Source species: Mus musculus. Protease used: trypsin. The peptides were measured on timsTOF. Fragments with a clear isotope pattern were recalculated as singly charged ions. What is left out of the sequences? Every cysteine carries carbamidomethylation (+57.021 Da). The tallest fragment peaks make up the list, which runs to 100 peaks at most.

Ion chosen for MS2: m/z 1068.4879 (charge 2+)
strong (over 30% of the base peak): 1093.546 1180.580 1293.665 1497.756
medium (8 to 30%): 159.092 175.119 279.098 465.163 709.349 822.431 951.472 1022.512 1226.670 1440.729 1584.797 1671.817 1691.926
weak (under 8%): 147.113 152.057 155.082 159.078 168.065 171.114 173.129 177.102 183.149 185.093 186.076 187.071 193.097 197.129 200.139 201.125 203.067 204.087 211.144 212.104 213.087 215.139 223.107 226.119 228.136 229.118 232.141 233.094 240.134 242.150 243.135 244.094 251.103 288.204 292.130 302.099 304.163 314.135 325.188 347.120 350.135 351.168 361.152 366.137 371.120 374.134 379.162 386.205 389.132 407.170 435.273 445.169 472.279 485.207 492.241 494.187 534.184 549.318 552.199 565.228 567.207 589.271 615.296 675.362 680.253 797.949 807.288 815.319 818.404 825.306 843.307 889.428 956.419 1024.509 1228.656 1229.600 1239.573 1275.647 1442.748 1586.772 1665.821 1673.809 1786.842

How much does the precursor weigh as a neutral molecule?
2134.961 Da; that is (m/z − 1.00728) times 2.

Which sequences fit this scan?
YDADSSGFISAAELCNFLR - 99%

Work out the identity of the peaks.
* 159.078 = internal SA
* 173.129 = internal IS-CO
* 175.119 = y1
* 187.071 = internal DA
* 201.125 = internal IS
* 203.067 = internal DS
* 215.139 = internal EL-CO
* 243.135 = internal EL
* 251.103 = a2
* 279.098 = b2
* 288.204 = y2
* 292.130 = internal SGF
* 302.099 = internal DAD
* 347.120 = internal DSSG
* 350.135 = b3
* 379.162 = internal SSGF
* 389.132 = internal DADS
* 435.273 = y3
* 465.163 = b4
* 534.184 = b5-H2O
* 549.318 = y4
* 552.199 = b5
* 709.349 = y5
* 815.319 = a8
* 822.431 = y6
* 825.306 = b8-H2O
* 843.307 = b8
* 951.472 = y7
* 1022.512 = y8
* 1093.546 = y9
* 1180.580 = y10
* 1275.647 = y11-H2O
* 1293.665 = y11
* 1440.729 = y12
* 1497.756 = y13
* 1584.797 = y14
* 1671.817 = y15
* 1786.842 = y16

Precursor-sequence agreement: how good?
That is an error of -0.8 ppm, since the calculated m/z is 1068.4888.

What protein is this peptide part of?
Secretagogin (Scgn, Q91WD9), residues 117 to 135.

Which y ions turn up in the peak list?
y1, y2, y3, y4, y5, y6, y7, y8, y9, y10, y11, y12, y13, y14, y15 and y16.